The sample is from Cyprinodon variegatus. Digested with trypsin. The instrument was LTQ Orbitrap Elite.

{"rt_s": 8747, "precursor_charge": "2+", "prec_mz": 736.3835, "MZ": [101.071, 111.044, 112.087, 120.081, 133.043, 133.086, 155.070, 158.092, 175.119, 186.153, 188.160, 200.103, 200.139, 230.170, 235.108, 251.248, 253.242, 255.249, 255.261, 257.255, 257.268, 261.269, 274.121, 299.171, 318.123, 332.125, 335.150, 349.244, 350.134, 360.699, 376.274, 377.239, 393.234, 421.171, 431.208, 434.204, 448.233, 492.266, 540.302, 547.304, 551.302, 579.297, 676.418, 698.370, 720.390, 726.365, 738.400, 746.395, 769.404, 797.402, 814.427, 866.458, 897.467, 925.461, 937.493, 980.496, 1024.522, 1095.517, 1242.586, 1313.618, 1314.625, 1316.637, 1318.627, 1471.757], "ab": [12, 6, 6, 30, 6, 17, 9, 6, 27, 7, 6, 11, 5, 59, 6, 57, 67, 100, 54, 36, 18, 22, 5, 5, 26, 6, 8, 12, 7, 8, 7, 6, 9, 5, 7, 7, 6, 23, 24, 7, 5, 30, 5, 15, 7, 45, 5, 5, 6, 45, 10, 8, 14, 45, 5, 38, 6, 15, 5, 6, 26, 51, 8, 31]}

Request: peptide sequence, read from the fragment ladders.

The precursor has m/z 736.3835 and charge 2+, which gives a neutral mass of 1470.752 Da.

y-ion series, C-terminus onward, starting at 19.018 (water plus a proton):
y1 175.119: +156.101 = R
y2 335.150: +160.031 = C(+57.02)
y3 448.233: +113.083 = L/I
y4 547.304: +99.071 = V
y6 746.395: +199.091 = a gap that fits A + Q (order open)
y8 980.496: +234.101 = a gap that fits A + Y, or F + S, or H + P (order open)
y9 1095.517: +115.021 = D
Remaining mass between the last y ion and MH+: 376.24 = F with the terminal +229.16

b series, read from the N-terminus, starting from a proton (1.007):
b1 377.239: +376.232 = F with the terminal +229.16
b2 492.266: +115.027 = D
b3 579.297: +87.031 = S
b4 726.365: +147.068 = F
b5 797.402: +71.037 = A
b6 925.461: +128.059 = Q
b7 1024.522: +99.061 = V
Interval from the last b ion to the full peptide (MH+ less H2O): 429.23 = an unassigned stretch

The spectrum is assigned to [+229.1629]-FDSFAQVLC[+57.0215]R, calculated mass 1470.749 Da. The masses do not tell L from I, so that choice is not read from the ladders.

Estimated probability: 99%
Fragment ions: 230.170 whole tag | 925.461 b6+ | 726.365 b4+ | 797.402 b5+ | 980.496 y8+ | 1471.757 precursor+ | 579.297 b3+ | 120.081 Imm-F | 175.119 y1+ | 318.123 y2-NH3+ | 492.266 b2+ | 698.370 a4+ | 1095.517 y9+ | 897.467 a6+ | 101.071 Imm-Q | 349.244 a1+ | 335.150 y2+ | 547.304 y4+ | 350.134 DSF internal | 434.204 SFAQ internal | 431.208 y3-NH3+ | 1024.522 b7+ | 133.043 Imm-C(cam) | 769.404 a5+ | 112.087 Imm-R-NH3 | 448.233 y3+ | 158.092 y1-NH3+ | 377.239 b1+ | 332.125 DSF-H2O internal | 421.171 DSFA internal | 299.171 AQV internal | 551.302 a3+ | 746.395 y6+